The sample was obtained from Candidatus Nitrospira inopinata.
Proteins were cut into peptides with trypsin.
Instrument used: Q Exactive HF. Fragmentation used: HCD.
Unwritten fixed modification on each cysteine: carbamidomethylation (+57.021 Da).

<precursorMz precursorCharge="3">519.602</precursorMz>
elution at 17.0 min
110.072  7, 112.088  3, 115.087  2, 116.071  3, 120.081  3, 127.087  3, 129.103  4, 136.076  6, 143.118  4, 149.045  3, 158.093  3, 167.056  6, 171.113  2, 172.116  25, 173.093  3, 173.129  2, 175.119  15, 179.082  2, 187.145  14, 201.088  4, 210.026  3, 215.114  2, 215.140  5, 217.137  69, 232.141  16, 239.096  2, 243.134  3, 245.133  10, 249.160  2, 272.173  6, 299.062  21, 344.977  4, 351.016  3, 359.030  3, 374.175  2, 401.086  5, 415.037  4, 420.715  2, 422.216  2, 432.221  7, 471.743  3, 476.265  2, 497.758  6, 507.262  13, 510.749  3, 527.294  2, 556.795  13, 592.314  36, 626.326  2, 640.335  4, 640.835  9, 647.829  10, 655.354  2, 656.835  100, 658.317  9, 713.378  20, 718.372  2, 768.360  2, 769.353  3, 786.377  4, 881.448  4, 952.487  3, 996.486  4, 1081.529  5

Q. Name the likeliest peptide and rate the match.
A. MIEAVARQPEAEGR
Chance of being right: 0.99

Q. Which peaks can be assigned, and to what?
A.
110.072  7 [none], 112.088  3 [Imm-R-NH3], 115.087  2 [none], 116.071  3 [none], 120.081  3 [none], 127.087  3 [none], 129.103  4 [none], 136.076  6 [none], 143.118  4 [int(AV-CO)], 149.045  3 [none], 158.093  3 [y1-NH3], 167.056  6 [none], 171.113  2 [int(AV)], 172.116  25 [none], 173.093  3 [int(EA-CO)], 173.129  2 [none], 175.119  15 [y1], 179.082  2 [none], 187.145  14 [none], 201.088  4 [int(EA)], 210.026  3 [none], 215.114  2 [y2-NH3], 215.140  5 [int(IE-CO)], 217.137  69 [a2], 232.141  16 [y2], 239.096  2 [none], 243.134  3 [int(IE)], 245.133  10 [b2], 249.160  2 [none], 272.173  6 [none], 299.062  21 [none], 344.977  4 [none], 351.016  3 [none], 359.030  3 [none], 374.175  2 [b3], 401.086  5 [none], 415.037  4 [none], 420.715  2 [none], 422.216  2 [none], 432.221  7 [y4], 471.743  3 [y8++], 476.265  2 [none], 497.758  6 [none], 507.262  13 [y9++], 510.749  3 [none], 527.294  2 [none], 556.795  13 [y10++], 592.314  36 [y11++], 626.326  2 [none], 640.335  4 [none], 640.835  9 [none], 647.829  10 [y12-H2O++], 655.354  2 [none], 656.835  100 [y12++], 658.317  9 [y6], 713.378  20 [y13++], 718.372  2 [none], 768.360  2 [y7-H2O], 769.353  3 [y7-NH3], 786.377  4 [y7], 881.448  4 [none], 952.487  3 [none], 996.486  4 [y9-NH3], 1081.529  5 [none]

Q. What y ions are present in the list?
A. y1, y2, y4, y6, y7, y8, y9, y10, y11, y12 and y13.